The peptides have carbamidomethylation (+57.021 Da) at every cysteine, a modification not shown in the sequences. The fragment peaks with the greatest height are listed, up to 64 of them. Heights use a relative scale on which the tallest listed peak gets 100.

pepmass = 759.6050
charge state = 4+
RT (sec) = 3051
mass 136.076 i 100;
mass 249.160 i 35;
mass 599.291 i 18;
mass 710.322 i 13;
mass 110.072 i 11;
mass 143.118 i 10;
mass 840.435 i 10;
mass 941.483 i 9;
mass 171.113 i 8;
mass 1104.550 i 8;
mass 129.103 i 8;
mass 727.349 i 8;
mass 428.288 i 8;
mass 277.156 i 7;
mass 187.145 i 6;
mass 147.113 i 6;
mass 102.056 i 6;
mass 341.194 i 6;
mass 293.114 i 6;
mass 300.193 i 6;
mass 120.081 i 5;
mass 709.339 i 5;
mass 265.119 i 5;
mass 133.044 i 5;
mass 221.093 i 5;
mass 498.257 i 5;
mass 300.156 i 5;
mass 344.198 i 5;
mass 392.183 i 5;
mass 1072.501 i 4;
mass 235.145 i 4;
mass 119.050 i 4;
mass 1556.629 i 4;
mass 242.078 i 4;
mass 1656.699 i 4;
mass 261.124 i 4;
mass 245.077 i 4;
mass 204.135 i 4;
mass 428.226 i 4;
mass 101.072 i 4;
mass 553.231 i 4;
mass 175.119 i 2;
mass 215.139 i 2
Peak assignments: 101.072 imm(Q), 102.056 imm(E), 110.072 imm(H), 129.103 y1-H2O, 133.044 imm(C(cam)), 136.076 imm(Y), 147.113 y1, 187.145 internal TI-CO, 204.135 y2, 215.139 internal TI, 221.093 internal YG, 245.077 internal DE, 249.160 a2, 261.124 internal PY, 265.119 internal YT, 277.156 b2, 293.114 internal YE, 341.194 y3, 392.183 internal YEV, 428.226 y4, 553.231 internal PYYE, 599.291 y6, 709.339 y7-H2O, 710.322 y7-NH3, 727.349 y7, 840.435 y8, 941.483 y9, 1104.550 y10
Interpretation: IYGSDEDLCARPYYEVYTIQGNSHGK (0.90)
Formula: C133H195N35O45S | Monoisotopic mass: 3034.3767 Da | Precursor mass error: +4.7 ppm | Bonds covered: 10 of 25 | Organism: Equus caballus | Precursor neutral mass: 3034.391 Da | Residues the ladder does not order: I1-Y2, G3-V16, G21-N22

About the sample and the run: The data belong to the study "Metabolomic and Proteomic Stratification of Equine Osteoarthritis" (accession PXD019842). The sample analysed here came from Equus caballus. Synovial fluid from horses with varying osteoarthritis severity was analysed by label-free proteomics, both native and after ProteoMiner depletion. The study aims to find protein markers that stratify osteoarthritis severity. Sample details: material: synovial fluid; extract: ProteoMiner depleted. Proteolysis was carried out with trypsin. Which instrument? Q Exactive.